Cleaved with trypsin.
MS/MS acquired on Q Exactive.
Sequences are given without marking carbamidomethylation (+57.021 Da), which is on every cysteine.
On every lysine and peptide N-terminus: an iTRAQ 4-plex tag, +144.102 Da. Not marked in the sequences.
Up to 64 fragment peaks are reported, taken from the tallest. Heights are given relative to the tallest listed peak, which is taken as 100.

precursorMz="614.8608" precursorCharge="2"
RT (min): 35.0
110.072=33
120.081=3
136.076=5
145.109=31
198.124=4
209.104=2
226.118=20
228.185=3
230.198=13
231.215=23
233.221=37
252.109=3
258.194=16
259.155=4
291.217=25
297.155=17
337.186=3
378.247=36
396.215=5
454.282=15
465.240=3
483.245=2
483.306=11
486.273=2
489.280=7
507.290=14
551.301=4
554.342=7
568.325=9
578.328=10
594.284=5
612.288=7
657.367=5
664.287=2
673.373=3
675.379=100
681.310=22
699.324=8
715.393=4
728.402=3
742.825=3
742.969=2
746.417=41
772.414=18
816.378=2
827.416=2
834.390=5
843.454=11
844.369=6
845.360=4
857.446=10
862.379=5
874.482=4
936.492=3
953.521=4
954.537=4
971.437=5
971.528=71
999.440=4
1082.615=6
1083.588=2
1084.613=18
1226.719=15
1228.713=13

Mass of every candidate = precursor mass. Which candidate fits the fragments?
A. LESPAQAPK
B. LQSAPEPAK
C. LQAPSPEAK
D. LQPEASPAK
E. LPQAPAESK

LPQAPAESK, option E. Matches (b and y ions) = 4 for A, 5 for B, 7 for C, 7 for D and 12 for E.

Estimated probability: 99%
Matched peaks: y1 = 291.22; y2 = 378.25; y3 = 507.29; y4 = 578.33; y5 = 675.38; y6 = 746.42; y7 = 874.48; y8 = 971.53; y8 2+ = 486.27; b1 = 258.19; b3 = 483.31; b4 = 554.34; y3-H2O = 489.28; y5-H2O = 657.37; y6-H2O = 728.40; y7-NH3 = 857.45; y8-H2O = 953.52; a1 = 230.20; prec = 1228.71; int PQ-CO = 198.12; int PQ = 226.12; int PQA = 297.16; whole tag = 145.11